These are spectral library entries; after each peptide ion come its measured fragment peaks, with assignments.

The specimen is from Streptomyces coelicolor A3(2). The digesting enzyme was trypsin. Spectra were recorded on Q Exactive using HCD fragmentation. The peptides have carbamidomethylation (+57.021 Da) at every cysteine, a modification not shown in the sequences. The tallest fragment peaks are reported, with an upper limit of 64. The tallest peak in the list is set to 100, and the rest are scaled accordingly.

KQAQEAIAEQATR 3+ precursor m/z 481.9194
101.071 ... 20% [Imm-Q]
102.055 ... 32% [Imm-E]
112.086 ... 7% [Imm-R-NH3]
115.086 ... 8%
116.070 ... 8%
129.065 ... 20%
129.101 ... 59%
130.049 ... 7%
136.075 ... 7%
154.096 ... 7%
155.080 ... 20% [AT-H2O internal]
155.116 ... 11%
157.132 ... 11% [AI-CO internal]
158.091 ... 23% [y1-NH3]
172.107 ... 7% [QA-CO internal]
173.091 ... 29% [AT internal]
175.118 ... 54% [y1]
182.091 ... 10%
183.075 ... 14% [EA-H2O internal]
185.127 ... 7% [AI internal]
195.111 ... 11%
200.101 ... 25% [QA internal]
201.085 ... 23% [EA internal]
229.128 ... 8% [y4-H2O^2]
239.149 ... 8% [b2-H2O]
240.096 ... 21% [QE-H2O internal]
240.132 ... 11% [b2-NH3]
241.080 ... 13%
257.159 ... 11% [b2]
258.106 ... 14% [QE internal]
259.137 ... 17% [y2-NH3]
276.164 ... 23% [y2]
293.151 ... 8% [b5^2]
311.132 ... 17% [AQE-H2O internal]
311.169 ... 8% [b3-NH3]
312.117 ... 7%
312.165 ... 8%
328.195 ... 15% [b3]
329.143 ... 31% [AQE internal]
330.175 ... 8% [y3-NH3]
345.221 ... 7%
347.201 ... 38% [y3]
400.179 ... 15% [AQEA internal]
439.230 ... 13% [b4-NH3]
440.225 ... 8%
456.254 ... 12% [b4]
457.251 ... 14% [y4-H2O]
458.233 ... 23% [y4-NH3]
475.258 ... 63% [y4]
545.300 ... 7%
568.271 ... 10% [b5-NH3]
569.267 ... 7%
585.294 ... 34% [b5]
587.289 ... 8%
604.300 ... 52% [y5]
628.336 ... 33% [a6]
638.320 ... 6% [b6-H2O]
639.308 ... 17% [b6-NH3]
640.304 ... 8%
656.330 ... 48% [b6]
658.317 ... 10% [y6-NH3]
675.336 ... 100% [y6]
769.413 ... 12% [b7]
788.418 ... 18% [y7]
How sure: 0.99

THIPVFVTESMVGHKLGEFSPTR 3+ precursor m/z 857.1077
104.052 ... 14% [Imm-M]
110.071 ... 17% [Imm-H]
120.080 ... 7% [Imm-F]
122.071 ... 6%
129.101 ... 13%
130.085 ... 7%
147.112 ... 12%
150.065 ... 4%
159.091 ... 4%
166.060 ... 5%
167.091 ... 12% [GH-CO internal]
169.132 ... 24% [PV-CO internal]
171.112 ... 4% [LG internal]
175.117 ... 3% [y1]
178.060 ... 5%
183.112 ... 3% [VT-H2O internal]
195.087 ... 26% [GH internal]
197.127 ... 26% [PV internal]
201.122 ... 4% [VT internal]
211.118 ... 5% [a2]
215.082 ... 2%
215.137 ... 4%
219.147 ... 5%
221.101 ... 8% [b2-H2O]
222.085 ... 11%
230.112 ... 13%
239.112 ... 100% [b2]
246.179 ... 11%
257.129 ... 2%
272.103 ... 5%
280.163 ... 10%
288.180 ... 7%
298.171 ... 7%
334.184 ... 5% [b3-H2O]
344.194 ... 13% [PVF internal]
345.247 ... 5%
352.195 ... 46% [b3]
385.187 ... 2%
415.268 ... 4%
443.262 ... 5% [PVFV internal]
446.293 ... 3%
607.315 ... 6% [y5]
642.411 ... 10%
677.391 ... 7%
734.906 ... 7%
793.377 ... 7% [y7]
827.942 ... 23%
877.478 ... 18% [b8-H2O]
906.463 ... 8% [y8]
932.993 ... 8%
941.498 ... 8%
992.025 ... 6%
1011.497 ... 5% [y18^2]
1013.472 ... 6%
1034.548 ... 6% [y9]
1086.057 ... 4%
1109.561 ... 17% [y20^2]
1112.534 ... 6%
1166.598 ... 5%
1171.611 ... 6% [y10]
1228.632 ... 11% [y11]
1327.697 ... 5% [y12]
1458.756 ... 4%
1546.764 ... 4%
How sure: 0.99

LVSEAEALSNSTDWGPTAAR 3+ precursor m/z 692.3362
101.071 ... 25%
102.055 ... 16% [Imm-E]
110.071 ... 19%
112.075 ... 7%
115.086 ... 7%
120.080 ... 16%
129.065 ... 6%
129.101 ... 43%
130.065 ... 18%
130.085 ... 6%
132.080 ... 17%
136.075 ... 21%
141.101 ... 14%
155.081 ... 19% [GP internal]
157.133 ... 21% [AL-CO internal]
158.091 ... 15% [y1-NH3]
159.077 ... 12%
159.091 ... 68% [Imm-W]
169.096 ... 6%
171.075 ... 9% [ST-H2O internal]
171.112 ... 7%
173.092 ... 6% [TA internal]
175.117 ... 57% [y1]
181.096 ... 7%
185.128 ... 18% [AL internal]
185.163 ... 71% [a2]
189.086 ... 9% [ST internal]
200.103 ... 6%
200.138 ... 6%
201.086 ... 36% [EA internal]
201.122 ... 7% [LS internal]
202.082 ... 8% [SN internal]
204.133 ... 9%
213.159 ... 25% [b2]
217.081 ... 25% [SE internal]
225.097 ... 8%
228.133 ... 6%
243.133 ... 5%
246.155 ... 8% [y2]
254.149 ... 6%
270.106 ... 6% [SEA-H2O internal]
272.122 ... 19% [AEA internal]
288.118 ... 17% [SEA internal]
317.190 ... 7% [y3]
338.176 ... 6%
341.181 ... 6% [PTAA internal]
357.216 ... 6%
367.235 ... 6%
418.238 ... 7% [y4]
470.182 ... 6%
515.291 ... 53% [y5]
572.311 ... 100% [y6]
583.269 ... 7%
616.369 ... 7%
671.359 ... 6%
686.403 ... 9%
700.344 ... 6% [b7]
723.293 ... 5%
758.388 ... 66% [y7]
773.444 ... 15%
873.414 ... 22% [y8]
888.484 ... 9%
974.464 ... 6% [y9]
2096.733 ... 6%
How sure: 0.99